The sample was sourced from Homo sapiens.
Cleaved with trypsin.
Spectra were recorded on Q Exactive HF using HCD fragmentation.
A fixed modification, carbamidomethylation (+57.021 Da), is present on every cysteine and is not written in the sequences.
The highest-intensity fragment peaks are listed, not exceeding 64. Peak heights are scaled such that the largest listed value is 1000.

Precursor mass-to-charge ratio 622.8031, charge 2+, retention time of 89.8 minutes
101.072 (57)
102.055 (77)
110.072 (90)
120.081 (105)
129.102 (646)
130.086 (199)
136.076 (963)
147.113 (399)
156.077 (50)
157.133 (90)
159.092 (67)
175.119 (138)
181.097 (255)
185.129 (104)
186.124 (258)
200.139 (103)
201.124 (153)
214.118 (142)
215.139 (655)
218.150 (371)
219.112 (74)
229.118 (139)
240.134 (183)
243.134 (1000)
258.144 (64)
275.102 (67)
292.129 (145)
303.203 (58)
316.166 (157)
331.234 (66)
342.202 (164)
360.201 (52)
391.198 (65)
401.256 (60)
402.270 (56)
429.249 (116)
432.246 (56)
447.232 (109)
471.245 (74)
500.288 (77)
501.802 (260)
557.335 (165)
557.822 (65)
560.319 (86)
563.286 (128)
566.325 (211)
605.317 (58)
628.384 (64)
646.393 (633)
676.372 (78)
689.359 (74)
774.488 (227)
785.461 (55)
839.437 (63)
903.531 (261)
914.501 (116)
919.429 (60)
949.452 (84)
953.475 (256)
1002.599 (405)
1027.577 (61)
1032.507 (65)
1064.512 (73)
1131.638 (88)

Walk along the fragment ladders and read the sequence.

The precursor has m/z 622.8031 and charge 2+, which gives a neutral mass of 1243.592 Da.

y ladder from the C-terminus, baseline water + proton = 19.018:
y1 147.113: +128.095 = K
y? 303.203: +156.090 = a gap that fits R, or G + V (order open)
y? 432.246: +129.043 = E
y? 563.286: +131.040 = M
y? 676.372: +113.086 = L/I
y? 839.437: +163.065 = Y
y? 953.475: +114.038 = N
Intact peptide (MH+) less the final y ion: 291.12 = a gap that fits Q + Y (order open)

Result: <291.12>NYLME<156.090>K, incomplete where a mass is shown. L = Leu or Ile.

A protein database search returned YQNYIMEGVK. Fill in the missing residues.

The gap of 291.12 is YQ, calculated 291.122.
The gap of 156.090 is GV, calculated 156.090.
Whole peptide: calculated 1243.591 Da, measured 1243.592.

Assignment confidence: very high, 99%
Interpreted peaks: immonium Q 101.072, immonium E 102.055, y1-H2O 129.102, y1-NH3 130.086, immonium Y 136.076, y1 147.113, b2-NH3 275.102, b2 292.129, y3 303.203, internal NYI 391.198, y4 432.246, y5 563.286, y6 676.372, y7 839.437, y8 953.475, y9-NH3 1064.512
Probably co-isolated: IEVEKPFAIAK (2+), giving y2 218.150, b2 243.134, y3 331.234, b3 342.202, y4 402.270, b4 471.245, y6 646.393, y7 774.488, y8 903.531, b8 914.501, y9 1002.599, b9 1027.577, y10 1131.638